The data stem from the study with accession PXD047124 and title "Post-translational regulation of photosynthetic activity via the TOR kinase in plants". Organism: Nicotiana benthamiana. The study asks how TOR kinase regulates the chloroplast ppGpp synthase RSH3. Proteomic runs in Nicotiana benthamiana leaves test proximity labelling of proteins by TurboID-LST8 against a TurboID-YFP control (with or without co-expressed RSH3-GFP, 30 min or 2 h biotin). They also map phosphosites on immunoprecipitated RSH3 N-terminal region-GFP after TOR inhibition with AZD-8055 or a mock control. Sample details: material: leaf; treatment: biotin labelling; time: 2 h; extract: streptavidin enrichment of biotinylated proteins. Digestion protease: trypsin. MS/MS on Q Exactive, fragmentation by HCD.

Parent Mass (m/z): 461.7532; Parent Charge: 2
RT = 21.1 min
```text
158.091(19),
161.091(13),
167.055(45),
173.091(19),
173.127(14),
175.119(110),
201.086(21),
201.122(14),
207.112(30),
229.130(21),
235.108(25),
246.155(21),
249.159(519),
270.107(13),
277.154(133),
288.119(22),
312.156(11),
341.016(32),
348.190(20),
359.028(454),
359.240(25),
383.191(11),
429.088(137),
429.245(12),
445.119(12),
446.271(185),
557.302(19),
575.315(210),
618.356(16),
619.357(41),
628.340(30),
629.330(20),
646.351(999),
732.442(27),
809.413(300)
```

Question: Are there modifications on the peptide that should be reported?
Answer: The answer is no.

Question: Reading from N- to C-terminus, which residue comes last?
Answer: R, that is, arginine.

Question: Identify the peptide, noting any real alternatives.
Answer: LYAESLAR, probability 99%

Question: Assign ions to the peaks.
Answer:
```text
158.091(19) y1-NH3,
161.091(13) n/a,
167.055(45) n/a,
173.091(19) int AE-CO,
173.127(14) int SL-CO,
175.119(110) y1,
201.086(21) int AE,
201.122(14) int SL,
207.112(30) int YA-CO,
229.130(21) y2-NH3,
235.108(25) int YA,
246.155(21) y2,
249.159(519) a2,
270.107(13) int AES-H2O,
277.154(133) b2,
288.119(22) int AES,
312.156(11) n/a,
341.016(32) n/a,
348.190(20) b3,
359.028(454) n/a,
359.240(25) y3,
383.191(11) n/a,
429.088(137) n/a,
429.245(12) y4-NH3,
445.119(12) n/a,
446.271(185) y4,
557.302(19) y5-H2O,
575.315(210) y5,
618.356(16) n/a,
619.357(41) n/a,
628.340(30) y6-H2O,
629.330(20) y6-NH3,
646.351(999) y6,
732.442(27) n/a,
809.413(300) y7
```

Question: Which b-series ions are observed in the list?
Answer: b2 and b3.

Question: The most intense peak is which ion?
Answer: The peak at m/z 646.351 belongs to y6, i.e. the last 6 residues (AESLAR), charge 1+.

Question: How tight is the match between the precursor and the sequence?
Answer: -0.1 ppm, based on a calculated m/z of 461.7533.

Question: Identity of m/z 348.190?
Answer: m/z 348.190 is due to b3, that is, the first 3 residues (LYA), charge 1+.